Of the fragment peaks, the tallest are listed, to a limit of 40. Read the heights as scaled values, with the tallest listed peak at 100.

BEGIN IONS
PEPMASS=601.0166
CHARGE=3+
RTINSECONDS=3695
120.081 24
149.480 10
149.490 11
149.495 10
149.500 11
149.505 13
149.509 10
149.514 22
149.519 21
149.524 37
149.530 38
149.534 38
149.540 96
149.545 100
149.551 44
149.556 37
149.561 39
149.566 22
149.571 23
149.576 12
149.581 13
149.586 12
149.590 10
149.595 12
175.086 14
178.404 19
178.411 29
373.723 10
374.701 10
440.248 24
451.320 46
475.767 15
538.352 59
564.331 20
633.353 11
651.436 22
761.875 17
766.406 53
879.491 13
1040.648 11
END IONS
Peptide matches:
1) [+304.2071]-TASW[+15.9949]LAAELSK[+304.2071] (0.90)
PTMs: a TMTpro tag on the N-terminus, oxidation on W4 and a TMTpro tag on K11
Formula: C69[13C]14H135N15[15N]4O24
Calculated monoisotopic mass: 1800.0278 Da
Error: +0.1 ppm
Intensity explained: 21%
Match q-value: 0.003
Neutral mass: 1800.028 Da
Order not fixed by the main ion series: T1-S3, A6-E8
What each peak is: 451.320 y1, 538.352 y2, 564.331 b3, 651.436 y3, 766.406 b4, 879.491 b5

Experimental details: The analysed material came from Homo sapiens. The sample: strain: HCT116; material: cell lysate; extract: soluble fraction after 48-58 °C heat gradient; multiplexed treatments: water control, O-acetyl-ADP-ribose, ADP-ribose, nicotinamide, NAD, AMP (1 mM each). The peptides come from proteins digested with trypsin. Which instrument and fragmentation? Orbitrap Fusion Lumos and HCD.